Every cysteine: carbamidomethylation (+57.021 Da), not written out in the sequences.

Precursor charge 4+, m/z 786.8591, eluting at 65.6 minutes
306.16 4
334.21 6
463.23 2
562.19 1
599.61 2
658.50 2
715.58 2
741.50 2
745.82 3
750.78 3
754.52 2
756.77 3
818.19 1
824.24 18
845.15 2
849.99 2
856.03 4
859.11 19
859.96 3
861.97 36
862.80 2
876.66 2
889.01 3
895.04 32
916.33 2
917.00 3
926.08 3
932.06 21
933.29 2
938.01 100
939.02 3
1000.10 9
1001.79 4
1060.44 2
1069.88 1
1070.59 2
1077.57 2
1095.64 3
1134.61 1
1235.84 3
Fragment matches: none made
Putative peptide: no peptide assigned
Neutral mass: 3143.407 Da

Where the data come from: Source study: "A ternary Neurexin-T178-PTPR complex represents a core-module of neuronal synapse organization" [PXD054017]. Species in the dataset: Mus musculus and Rattus norvegicus. Sample conditions: material: brain membrane fraction; treatment: affinity purification with anti-NRX3; method: Orbitrap Elite, CID top10. The protein sample was treated with trypsin for digestion. Fragment tolerance: 0.5 m/z.